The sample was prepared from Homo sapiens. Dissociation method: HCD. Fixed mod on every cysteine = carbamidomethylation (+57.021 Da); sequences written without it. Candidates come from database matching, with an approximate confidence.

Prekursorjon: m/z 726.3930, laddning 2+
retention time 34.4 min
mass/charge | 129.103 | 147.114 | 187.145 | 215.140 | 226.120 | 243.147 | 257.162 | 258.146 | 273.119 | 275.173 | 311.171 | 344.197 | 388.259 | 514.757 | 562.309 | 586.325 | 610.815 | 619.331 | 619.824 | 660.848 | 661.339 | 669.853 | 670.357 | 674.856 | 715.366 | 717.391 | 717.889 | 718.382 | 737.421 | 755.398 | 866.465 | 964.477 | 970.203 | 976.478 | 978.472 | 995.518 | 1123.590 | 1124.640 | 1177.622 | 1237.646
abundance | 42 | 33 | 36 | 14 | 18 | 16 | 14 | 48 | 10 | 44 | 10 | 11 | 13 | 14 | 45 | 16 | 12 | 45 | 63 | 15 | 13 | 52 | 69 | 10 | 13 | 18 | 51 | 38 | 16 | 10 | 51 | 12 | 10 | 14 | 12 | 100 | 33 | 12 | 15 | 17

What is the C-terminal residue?
Lysine, i.e. K.

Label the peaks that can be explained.
y1: 147.114
y2: 275.173
y3: 388.259
y6: 737.421
y7: 866.465
y8: 995.518
y9: 1123.590
y9(2+): 562.309
y10: 1237.646
y10(2+): 619.331
y11(2+): 669.853
b2: 215.140
b5: 586.325
b6: 715.366
b10: 1177.622
y1-H2O: 129.103
y2-H2O: 257.162
y2-NH3: 258.146
y8-NH3: 978.472
y10-NH3(2+): 610.815
y11-H2O(2+): 660.848
y11-NH3(2+): 661.339
b3-H2O: 311.171
a2: 187.145
prec-H2O(2+): 717.391
prec-NH3(2+): 717.889
int. NK: 243.147
int. TNK: 344.197
y11(2+)+i: 670.357

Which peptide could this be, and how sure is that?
{"ITNKEEFTTLQK": "high, 99%"}

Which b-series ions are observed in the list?
b2, b5, b6 and b10.